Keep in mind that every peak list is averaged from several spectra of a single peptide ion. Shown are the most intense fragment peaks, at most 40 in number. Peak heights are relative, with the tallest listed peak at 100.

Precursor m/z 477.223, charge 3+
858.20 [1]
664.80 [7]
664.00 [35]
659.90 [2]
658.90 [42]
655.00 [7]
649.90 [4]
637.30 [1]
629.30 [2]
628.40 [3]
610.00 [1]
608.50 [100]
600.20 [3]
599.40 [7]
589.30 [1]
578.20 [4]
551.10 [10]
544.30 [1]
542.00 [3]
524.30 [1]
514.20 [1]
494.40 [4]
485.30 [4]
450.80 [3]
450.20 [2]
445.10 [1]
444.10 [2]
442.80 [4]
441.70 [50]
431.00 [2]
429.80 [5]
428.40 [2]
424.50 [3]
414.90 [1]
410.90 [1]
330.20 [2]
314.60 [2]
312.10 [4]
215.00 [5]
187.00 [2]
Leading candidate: LTDLETENSDHR
Assignment confidence: very strong
Elemental formula: C57H92N18O25 | Monoisotopic mass: 1428.6481 Da | Intensity explained: 52% | Bond coverage: 4 of 11 | Taxon: Schizosaccharomyces pombe | Residues whose order the peaks leave open: D3-L4, T6-R12
Matched peaks: 608.50 y(10)++, 658.90 y(11)++, 551.10 y(9)++ or b(10)-H2O++, 429.80 y(7)++, 215.00 b(2)+, 485.30 y(8)-H2O++, 494.40 y(8)++, 187.00 a(2)+

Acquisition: The sample was taken from Schizosaccharomyces pombe. Fragmentation = CID. MS2 resolution: low (0.5 m/z tolerance).